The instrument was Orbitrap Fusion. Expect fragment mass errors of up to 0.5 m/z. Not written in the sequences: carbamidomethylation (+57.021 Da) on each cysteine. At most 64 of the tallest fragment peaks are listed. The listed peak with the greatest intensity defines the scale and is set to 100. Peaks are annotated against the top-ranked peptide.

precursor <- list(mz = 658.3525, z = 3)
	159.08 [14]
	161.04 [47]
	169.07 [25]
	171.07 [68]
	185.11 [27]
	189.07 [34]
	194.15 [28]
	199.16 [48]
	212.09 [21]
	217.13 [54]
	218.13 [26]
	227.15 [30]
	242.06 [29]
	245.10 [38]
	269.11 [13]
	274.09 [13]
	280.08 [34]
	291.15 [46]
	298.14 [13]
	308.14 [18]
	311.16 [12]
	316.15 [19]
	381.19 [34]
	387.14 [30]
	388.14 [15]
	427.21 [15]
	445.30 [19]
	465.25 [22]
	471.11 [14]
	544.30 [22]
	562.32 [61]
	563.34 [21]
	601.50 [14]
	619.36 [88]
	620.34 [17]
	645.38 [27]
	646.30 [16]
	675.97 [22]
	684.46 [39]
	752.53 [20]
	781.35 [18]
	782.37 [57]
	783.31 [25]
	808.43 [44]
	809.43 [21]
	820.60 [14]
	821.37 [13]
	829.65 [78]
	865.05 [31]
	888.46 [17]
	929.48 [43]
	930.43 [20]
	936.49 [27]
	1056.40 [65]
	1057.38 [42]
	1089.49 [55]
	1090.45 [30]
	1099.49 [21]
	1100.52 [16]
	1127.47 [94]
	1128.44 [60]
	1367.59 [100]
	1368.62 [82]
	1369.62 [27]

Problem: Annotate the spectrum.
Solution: y1 = 185.11, y2 = 298.14, y3 = 445.30, y4 = 544.30, y5 = 645.38, y6 = 808.43, y7 = 936.49, y8 = 1099.49, y11 = 1367.59, y11^2 = 684.46, y12^2 = 752.53, y13^2 = 781.35, y14^2 = 829.65, y15^2 = 865.05, b2 = 245.10, b3 = 316.15, b8^2 = 381.19, y2-H2O = 280.08, y3-H2O = 427.21, y14-H2O^2 = 820.60, b2-H2O = 227.15, a2 = 217.13, y6+i = 809.43, y8+i = 1100.52, y11+i = 1368.62

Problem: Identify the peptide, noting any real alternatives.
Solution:
1. FPAPGK(+8)PGNYQYTVFLR(+10) | confident

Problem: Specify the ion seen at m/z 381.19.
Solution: At m/z 381.19 the ion is b8^2, which denotes the first 8 residues (FPAPGKPG), charge 2+.